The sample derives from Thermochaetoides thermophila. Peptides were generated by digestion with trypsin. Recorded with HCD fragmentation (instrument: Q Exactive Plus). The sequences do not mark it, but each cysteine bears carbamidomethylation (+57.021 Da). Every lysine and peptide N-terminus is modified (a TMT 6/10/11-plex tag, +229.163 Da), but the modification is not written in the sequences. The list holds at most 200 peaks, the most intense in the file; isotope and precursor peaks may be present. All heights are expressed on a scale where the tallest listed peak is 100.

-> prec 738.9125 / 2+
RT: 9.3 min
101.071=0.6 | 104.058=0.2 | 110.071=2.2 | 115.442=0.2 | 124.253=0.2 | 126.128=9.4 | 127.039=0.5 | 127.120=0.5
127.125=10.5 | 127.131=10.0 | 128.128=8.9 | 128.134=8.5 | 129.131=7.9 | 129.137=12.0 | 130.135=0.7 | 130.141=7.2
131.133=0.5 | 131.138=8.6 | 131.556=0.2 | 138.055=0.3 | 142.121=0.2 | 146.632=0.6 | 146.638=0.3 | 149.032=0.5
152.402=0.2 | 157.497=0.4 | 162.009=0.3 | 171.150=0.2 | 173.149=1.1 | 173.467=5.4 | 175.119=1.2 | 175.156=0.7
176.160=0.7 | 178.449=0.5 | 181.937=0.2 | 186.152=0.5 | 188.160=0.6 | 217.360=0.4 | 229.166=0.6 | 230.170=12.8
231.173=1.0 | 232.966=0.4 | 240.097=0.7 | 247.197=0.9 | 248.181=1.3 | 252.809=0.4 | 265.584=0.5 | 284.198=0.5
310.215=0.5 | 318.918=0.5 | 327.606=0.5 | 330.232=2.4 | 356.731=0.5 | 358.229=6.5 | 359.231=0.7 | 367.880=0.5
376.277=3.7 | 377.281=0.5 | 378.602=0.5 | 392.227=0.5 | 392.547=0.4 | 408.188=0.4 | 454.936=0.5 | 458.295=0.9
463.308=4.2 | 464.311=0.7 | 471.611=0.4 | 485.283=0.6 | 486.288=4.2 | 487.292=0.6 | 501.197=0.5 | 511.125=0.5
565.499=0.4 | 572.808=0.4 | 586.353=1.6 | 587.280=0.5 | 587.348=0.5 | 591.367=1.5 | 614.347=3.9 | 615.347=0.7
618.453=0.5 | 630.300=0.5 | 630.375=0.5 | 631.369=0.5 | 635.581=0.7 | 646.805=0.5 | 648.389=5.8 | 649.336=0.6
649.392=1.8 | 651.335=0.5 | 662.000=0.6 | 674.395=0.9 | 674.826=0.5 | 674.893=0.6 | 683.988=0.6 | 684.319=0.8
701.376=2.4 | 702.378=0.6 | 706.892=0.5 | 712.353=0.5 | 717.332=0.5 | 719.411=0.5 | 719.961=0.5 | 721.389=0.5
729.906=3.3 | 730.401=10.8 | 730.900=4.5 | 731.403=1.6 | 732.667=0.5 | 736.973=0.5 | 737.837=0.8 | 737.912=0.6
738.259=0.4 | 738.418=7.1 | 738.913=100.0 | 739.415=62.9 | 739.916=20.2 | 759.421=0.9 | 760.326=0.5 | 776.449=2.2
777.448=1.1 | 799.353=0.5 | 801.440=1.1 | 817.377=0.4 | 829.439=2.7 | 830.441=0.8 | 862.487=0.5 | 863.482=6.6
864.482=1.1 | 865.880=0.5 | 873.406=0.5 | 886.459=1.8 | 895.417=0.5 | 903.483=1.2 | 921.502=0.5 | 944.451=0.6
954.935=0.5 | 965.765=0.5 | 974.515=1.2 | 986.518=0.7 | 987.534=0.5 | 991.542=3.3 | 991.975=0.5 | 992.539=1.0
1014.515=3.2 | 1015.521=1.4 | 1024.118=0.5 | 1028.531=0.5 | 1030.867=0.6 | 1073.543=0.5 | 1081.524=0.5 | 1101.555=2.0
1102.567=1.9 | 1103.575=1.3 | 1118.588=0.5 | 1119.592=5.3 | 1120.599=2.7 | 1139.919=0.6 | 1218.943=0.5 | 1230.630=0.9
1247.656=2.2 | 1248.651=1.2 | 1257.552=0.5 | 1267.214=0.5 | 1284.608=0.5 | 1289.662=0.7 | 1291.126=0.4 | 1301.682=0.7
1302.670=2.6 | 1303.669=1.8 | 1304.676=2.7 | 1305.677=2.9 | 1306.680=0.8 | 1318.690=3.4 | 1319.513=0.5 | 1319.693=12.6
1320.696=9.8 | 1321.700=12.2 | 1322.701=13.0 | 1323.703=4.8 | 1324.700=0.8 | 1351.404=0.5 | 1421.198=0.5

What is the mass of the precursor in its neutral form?
Multiplying (m/z − 1.00728) by 2 gives a neutral mass of 1475.810 Da.

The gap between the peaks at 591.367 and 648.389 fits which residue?
Between the peaks lies a gap of 57.022, matching glycine (G), for which the residue mass is 57.021.

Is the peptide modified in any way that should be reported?
No modification to report.

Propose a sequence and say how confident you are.
QQQSQGQSK [99%]

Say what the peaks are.
101.071 [imm(Q)], 126.128 [reporter], 127.120 [reporter], 127.125 [reporter], 127.131 [reporter], 128.128 [reporter], 128.134 [reporter], 129.131 [reporter], 129.137 [reporter], 130.135 [reporter], 130.141 [reporter], 131.133 [reporter], 131.138 [reporter], 230.170 [cleaved tag], 231.173 [cleaved tag isotope], 330.232 [a1], 358.229 [b1], 359.231 [b1 isotope], 376.277 [y1], 377.281 [y1 isotope], 458.295 [a2], 463.308 [y2], 464.311 [y2 isotope], 486.288 [b2], 487.292 [b2 isotope], 586.353 [a3], 591.367 [y3], 614.347 [b3], 615.347 [b3 isotope], 630.375 [y4-H2O], 631.369 [y4-NH3], 648.389 [y4], 649.392 [y4 isotope], 701.376 [b4], 702.378 [b4 isotope], 729.906 [p-H2O²⁺], 730.401 [p-NH3²⁺], 730.900 [p-NH3²⁺ isotope], 731.403 [p-NH3²⁺ 2nd isotope], 738.913 [p²⁺], 739.415 [p²⁺ isotope], 739.916 [p²⁺ 2nd isotope], 759.421 [y5-NH3], 776.449 [y5], 777.448 [y5 isotope], 801.440 [a5], 829.439 [b5], 830.441 [b5 isotope], 863.482 [y6], 864.482 [y6 isotope], 886.459 [b6], 974.515 [y7-NH3], 986.518 [a7], 991.542 [y7], 992.539 [y7 isotope], 1014.515 [b7], 1015.521 [b7 isotope], 1101.555 [b8], 1102.567 [b8 isotope], 1103.575 [b8 2nd isotope], 1119.592 [y8], 1120.599 [y8 isotope]

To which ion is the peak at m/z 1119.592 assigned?
The ion observed at m/z 1119.592 is y8. It represents the last 8 residues (QQSQGQSK), charge 1+.